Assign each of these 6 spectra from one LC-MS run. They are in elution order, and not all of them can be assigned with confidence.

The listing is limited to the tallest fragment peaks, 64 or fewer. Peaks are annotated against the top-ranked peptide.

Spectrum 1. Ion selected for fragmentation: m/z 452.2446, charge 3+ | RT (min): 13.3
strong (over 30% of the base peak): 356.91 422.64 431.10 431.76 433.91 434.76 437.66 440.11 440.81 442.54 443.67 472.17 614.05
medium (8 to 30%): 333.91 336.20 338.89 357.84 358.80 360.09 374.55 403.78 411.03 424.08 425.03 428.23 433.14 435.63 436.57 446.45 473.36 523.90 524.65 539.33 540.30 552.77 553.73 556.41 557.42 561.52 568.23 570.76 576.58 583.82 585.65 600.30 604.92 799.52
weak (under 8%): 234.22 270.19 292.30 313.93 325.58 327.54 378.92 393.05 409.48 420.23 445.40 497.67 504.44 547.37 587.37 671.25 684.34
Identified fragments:
  234.22 y2
  428.23 y3
  684.34 y5
  442.54 y7++
  472.17 b4
  600.30 b5
  671.25 b6
  336.20 b6++
  799.52 b7
  561.52 b9++
  604.92 b10++
  539.33 y4-NH3
  547.37 y9-H2O++
  556.41 y4 or y9++
  446.45 p-H2O+++
  473.36 b4 isotope
Top candidate: SRIDQAQKH(cam)SK
Match probability: 70%
Not ruled out: other, probability 30%

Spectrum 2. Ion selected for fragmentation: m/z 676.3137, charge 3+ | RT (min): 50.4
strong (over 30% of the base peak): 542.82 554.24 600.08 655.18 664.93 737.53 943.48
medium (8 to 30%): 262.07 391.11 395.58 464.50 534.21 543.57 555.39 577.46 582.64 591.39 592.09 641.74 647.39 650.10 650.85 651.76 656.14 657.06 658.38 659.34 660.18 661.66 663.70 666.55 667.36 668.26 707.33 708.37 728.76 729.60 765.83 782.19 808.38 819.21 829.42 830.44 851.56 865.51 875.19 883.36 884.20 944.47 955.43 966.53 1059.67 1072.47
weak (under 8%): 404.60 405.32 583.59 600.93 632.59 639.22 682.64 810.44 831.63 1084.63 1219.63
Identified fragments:
  262.07 y2
  391.11 y3
  554.24 y4
  829.42 y6
  943.48 y7
  1072.47 y8
  1219.63 y9
  707.33 b5
  808.38 b6
  404.60 b6++
  955.43 b7
  1084.63 b8
  542.82 b8++
  600.08 b9++
  737.53 b11++
  819.21 b12++
  883.36 b13++ or y13-H2O++
  555.39 y4 isotope
  830.44 y6 isotope
  944.47 y7 isotope
Top candidate: RSDK(cam)YTFENFQYESR
Match probability: 30%
Not ruled out: (cam)-RSDKYTFENFQYESR, probability 25%; RSD(cam)KYTFENFQYESR, probability 15%; other, probability 30%
The site of the modification is ambiguous.

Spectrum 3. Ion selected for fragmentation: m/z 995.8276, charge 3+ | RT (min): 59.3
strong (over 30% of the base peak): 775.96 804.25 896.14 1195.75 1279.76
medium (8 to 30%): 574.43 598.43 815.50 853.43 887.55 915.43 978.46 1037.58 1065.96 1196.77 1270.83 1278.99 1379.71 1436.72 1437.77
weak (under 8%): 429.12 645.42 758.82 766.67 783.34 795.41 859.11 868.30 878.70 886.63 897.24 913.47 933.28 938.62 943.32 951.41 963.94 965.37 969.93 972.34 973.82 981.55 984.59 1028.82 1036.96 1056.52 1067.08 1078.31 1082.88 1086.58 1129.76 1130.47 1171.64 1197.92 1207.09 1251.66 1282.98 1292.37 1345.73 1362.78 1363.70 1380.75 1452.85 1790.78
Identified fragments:
  574.43 y6
  645.42 y7
  815.50 y9
  1195.75 y13
  598.43 y13++
  1452.85 y16
  804.25 y18++
  868.30 y19++
  1065.96 y24++
  1129.76 y25++
  1278.99 y28++
  853.43 y28+++
  913.47 b10
  1251.66 b14
  1379.71 b15
  1436.72 b16
  1790.78 b20
  896.14 b20++
  859.11 y19-H2O++
  1196.77 y13 isotope
  1380.75 b15 isotope
  1437.77 b16 isotope
Top candidate: GDAGQP(ox)GEKGPP(ox)GAQGPP(ox)GSP(ox)GPLGIAGLTGAR
Match probability: 35%
Not ruled out: other, probability 65%

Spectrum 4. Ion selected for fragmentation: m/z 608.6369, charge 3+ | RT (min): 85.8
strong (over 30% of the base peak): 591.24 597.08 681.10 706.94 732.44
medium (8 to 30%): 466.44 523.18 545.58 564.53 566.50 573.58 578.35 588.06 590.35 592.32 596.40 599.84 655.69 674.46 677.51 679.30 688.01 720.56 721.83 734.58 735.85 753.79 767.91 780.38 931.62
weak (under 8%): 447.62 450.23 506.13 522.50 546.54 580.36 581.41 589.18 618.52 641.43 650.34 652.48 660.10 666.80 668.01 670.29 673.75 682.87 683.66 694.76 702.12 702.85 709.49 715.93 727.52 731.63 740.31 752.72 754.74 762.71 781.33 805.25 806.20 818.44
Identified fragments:
  450.23 y3
  578.35 y4
  679.30 y5
  780.38 y6
  818.44 b6
  931.62 b7
  466.44 b7++
  523.18 b8++
  573.58 b9++
  688.01 b11++
  767.91 b12++
  564.53 b9-H2O++
  781.33 y6 isotope
Top candidate: K(carb)QFLEELLTTQC(cam)DR
Match probability: 65%
Not ruled out: (carb)-KQFLEELLTTQC(cam)DR, probability 15%; other, probability 20%
The site of the modification is ambiguous.

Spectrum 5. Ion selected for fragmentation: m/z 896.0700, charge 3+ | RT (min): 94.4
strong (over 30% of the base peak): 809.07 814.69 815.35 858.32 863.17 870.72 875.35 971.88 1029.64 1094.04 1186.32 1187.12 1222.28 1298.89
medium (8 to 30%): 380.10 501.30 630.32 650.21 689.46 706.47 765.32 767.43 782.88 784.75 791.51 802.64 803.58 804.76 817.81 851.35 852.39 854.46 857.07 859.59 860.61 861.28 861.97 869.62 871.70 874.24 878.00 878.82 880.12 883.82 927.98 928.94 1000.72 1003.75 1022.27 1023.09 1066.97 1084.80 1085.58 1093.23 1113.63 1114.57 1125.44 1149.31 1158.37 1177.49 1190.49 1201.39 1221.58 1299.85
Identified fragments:
  870.72 y15++
  927.98 y16++
  971.88 y17++
  1186.32 y21++
  1221.58 y22++
  814.69 y22+++
  501.30 b5
  630.32 b6
  878.00 b16++
  1190.49 b21++
  767.43 y7-H2O
  1114.57 y10-H2O
Top candidate: LMAGQEDSN(deam)GC(cam)INYEAFVKHIMAS
Match probability: 75%
Not ruled out: LMAGQEDSNGC(cam)IN(deam)YEAFVKHIMAS, probability 15%
The site of the modification is ambiguous.
Protein match: Myosin light chain 3 (Myl3, P09542)

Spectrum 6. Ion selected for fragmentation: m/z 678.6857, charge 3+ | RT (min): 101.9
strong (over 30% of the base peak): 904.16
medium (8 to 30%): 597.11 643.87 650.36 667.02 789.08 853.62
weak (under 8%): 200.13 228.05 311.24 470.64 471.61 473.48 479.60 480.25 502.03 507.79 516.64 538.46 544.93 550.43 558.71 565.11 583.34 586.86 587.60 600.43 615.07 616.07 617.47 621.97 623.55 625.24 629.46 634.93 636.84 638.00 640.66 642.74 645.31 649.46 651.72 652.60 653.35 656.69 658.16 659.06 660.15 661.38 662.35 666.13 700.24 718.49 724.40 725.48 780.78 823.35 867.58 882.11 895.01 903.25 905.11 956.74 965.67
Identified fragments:
  538.46 y9++
  724.40 y13++
  853.62 y15++
  904.16 y16++
  228.05 b2
  597.11 y16-H2O+++
  643.87 b12-H2O++
  200.13 a2
  650.36 y12-NH3++ or y12-H2O++
  789.08 b7 or y14++
Top candidate: NLTEEMAGLDETIAK(cam)LTK
Match probability: 30%
Not ruled out: other, probability 70%

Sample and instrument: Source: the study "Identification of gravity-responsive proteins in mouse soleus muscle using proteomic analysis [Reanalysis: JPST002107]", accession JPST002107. The sample was taken from Mus musculus. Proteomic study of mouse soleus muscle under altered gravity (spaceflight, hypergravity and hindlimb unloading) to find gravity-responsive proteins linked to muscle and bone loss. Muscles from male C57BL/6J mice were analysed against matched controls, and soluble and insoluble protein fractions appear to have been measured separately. Soleus muscle proteins, apparently split into soluble and insoluble fractions, tryptic digestion, LC-MS/MS data-dependent acquisition on LTQ Orbitrap Elite; Mascot search against UniProt, 1% FDR; label-free quantification in Progenesis. The sample: strain: C57BL/6J; material: soleus muscle; treatment: hypergravity. Enzyme used for proteolysis: trypsin. Instrument used: LTQ Orbitrap Elite. Fragment masses are of low resolution, good to about 0.5 m/z.